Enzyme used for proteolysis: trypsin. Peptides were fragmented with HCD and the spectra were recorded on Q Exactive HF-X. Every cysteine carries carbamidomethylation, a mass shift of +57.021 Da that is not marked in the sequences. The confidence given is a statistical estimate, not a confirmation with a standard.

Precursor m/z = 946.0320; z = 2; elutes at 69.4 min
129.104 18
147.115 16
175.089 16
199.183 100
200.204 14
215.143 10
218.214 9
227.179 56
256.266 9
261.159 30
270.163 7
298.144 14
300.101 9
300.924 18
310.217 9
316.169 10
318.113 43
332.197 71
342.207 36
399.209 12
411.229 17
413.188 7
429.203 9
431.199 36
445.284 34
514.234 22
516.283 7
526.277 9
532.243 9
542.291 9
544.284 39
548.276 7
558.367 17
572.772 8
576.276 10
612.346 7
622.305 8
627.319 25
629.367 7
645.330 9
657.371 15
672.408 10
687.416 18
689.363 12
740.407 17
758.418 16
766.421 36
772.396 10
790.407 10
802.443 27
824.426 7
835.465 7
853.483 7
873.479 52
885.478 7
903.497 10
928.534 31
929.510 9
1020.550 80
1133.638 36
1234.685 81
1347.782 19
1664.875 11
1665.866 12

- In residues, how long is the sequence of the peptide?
  Length: 16 residues.

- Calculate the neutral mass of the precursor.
  Neutral mass = 2 × (m/z − 1.00728) = 1890.049 Da.

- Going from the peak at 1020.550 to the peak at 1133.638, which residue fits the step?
  A residue mass of 113.084, that of leucine or isoleucine (L/I), matches the observed gap of 113.088.

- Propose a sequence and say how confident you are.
  LIDW[Oxidation]LTLFADELIANK, 90%

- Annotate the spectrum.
  a2: 199.183
y11: 1234.685
y9: 1020.550
y3: 332.197
b2: 227.179
y8: 873.479
DW[Oxidation] internal: 318.113
b4: 544.284
y10: 1133.638
IDW[Oxidation] internal: 431.199
b3: 342.207
y13-H2O^2+: 766.421
y4: 445.284
y2: 261.159
y7: 802.443
y12: 1347.782
y1-H2O: 129.104
y6: 687.416
b6-H2O: 740.407
y5: 558.367
y1: 147.115
b6: 758.418
b5: 657.371
y14 13C: 1665.866
y14: 1664.875
W[Oxidation]L internal: 316.169
LT internal: 215.143
ADEL internal: 429.203
b4-H2O: 526.277
y14-NH3^2+: 824.426

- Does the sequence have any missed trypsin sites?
  There are none.

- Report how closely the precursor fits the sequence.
  Error +18.8 ppm vs. calculated m/z 946.0142.

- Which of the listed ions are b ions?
  b2, b3, b4, b5 and b6.